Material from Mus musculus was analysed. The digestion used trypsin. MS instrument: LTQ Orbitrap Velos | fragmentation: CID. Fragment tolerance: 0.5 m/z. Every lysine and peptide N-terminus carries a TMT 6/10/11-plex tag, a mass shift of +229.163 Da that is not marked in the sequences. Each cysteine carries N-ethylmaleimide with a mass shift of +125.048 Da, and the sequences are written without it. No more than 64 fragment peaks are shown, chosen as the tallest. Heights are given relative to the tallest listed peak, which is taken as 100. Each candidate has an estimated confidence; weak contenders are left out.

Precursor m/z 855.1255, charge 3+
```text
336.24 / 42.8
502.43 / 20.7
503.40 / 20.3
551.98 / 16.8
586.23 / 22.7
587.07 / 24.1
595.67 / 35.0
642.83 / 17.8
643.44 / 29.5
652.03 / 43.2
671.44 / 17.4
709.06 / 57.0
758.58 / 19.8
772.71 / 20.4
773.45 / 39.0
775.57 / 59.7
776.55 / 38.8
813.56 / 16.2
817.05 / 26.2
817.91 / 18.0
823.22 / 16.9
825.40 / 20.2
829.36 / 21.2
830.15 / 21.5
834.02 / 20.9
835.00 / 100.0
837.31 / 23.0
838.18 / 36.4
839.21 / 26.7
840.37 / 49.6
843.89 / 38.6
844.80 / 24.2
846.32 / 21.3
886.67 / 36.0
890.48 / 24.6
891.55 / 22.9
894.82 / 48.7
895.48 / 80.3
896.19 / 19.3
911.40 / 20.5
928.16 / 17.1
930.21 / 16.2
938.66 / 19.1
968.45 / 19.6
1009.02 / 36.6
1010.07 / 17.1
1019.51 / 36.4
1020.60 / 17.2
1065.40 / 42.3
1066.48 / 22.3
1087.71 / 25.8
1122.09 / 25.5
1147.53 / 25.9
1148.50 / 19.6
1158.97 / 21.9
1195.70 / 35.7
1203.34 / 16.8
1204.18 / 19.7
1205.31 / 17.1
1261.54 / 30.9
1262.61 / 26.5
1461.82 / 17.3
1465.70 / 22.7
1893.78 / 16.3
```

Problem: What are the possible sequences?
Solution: GRLDSMNVSLNQEDLNLLFR (0.99)

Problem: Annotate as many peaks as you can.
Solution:
m/z 775.57: y6
m/z 890.48: y7
m/z 1019.51: y8
m/z 1147.53: y9
m/z 1261.54: y10
m/z 1461.82: y12
m/z 838.18: y14²⁺
m/z 671.44: b4
m/z 336.24: b4²⁺
m/z 502.43: b7²⁺
m/z 551.98: b8²⁺
m/z 595.67: b9²⁺
m/z 652.03: b10²⁺
m/z 709.06: b11²⁺
m/z 837.31: b13²⁺
m/z 894.82: b14²⁺
m/z 1065.40: b17²⁺
m/z 1122.09: b18²⁺
m/z 642.83: b10-H2O²⁺
m/z 776.55: y6+i
m/z 1020.60: y8+i
m/z 1148.50: y9+i
m/z 1262.61: y10+i